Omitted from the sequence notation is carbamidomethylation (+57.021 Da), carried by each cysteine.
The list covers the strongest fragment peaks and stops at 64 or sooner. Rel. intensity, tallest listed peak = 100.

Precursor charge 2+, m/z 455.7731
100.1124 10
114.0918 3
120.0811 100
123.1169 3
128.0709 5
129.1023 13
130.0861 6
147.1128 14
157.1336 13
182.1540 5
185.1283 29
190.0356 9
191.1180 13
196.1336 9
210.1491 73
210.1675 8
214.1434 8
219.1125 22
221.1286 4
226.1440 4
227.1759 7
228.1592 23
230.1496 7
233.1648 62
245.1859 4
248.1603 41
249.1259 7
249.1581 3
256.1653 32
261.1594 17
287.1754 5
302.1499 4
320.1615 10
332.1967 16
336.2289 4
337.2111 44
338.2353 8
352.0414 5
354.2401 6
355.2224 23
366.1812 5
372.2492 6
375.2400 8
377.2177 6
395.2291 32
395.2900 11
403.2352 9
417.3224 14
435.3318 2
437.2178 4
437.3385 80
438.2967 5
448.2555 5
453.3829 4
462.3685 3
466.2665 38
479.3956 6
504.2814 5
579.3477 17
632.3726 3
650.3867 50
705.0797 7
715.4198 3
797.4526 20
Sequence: IFAIAFTK
Confidence: 99%
Elemental formula: C46H71N9O10
Calculated monoisotopic mass: 909.5324 Da
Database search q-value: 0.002
Source protein: Small ribosomal subunit protein eS1 (ACA1_220040, L8GQT3)
Position in protein: 138-145
Species: Acanthamoeba castellanii
Measured neutral mass: 909.532 Da
Fragment assignments: 120.0811 (imm(F)) | 129.1023 (y1-H2O) | 130.0861 (y1-NH3) | 147.1128 (y1) | 157.1336 (internal AI-CO) | 185.1283 (internal AI) | 191.1180 (internal FA-CO) | 219.1125 (internal FA) | 230.1496 (y2-H2O) | 233.1648 (a2) | 248.1603 (y2) | 256.1653 (internal AIA) | 261.1594 (b2) | 302.1499 (internal AFT-H2O) | 320.1615 (internal AFT) | 332.1967 (b3) | 377.2177 (y3-H2O) | 395.2291 (y3) | 403.2352 (internal FAIA) | 448.2555 (y4-H2O) | 466.2665 (y4) | 579.3477 (y5) | 632.3726 (y6-H2O) | 650.3867 (y6) | 797.4526 (y7)

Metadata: Species sampled: Acanthamoeba castellanii str. Neff. The digest was prepared with trypsin.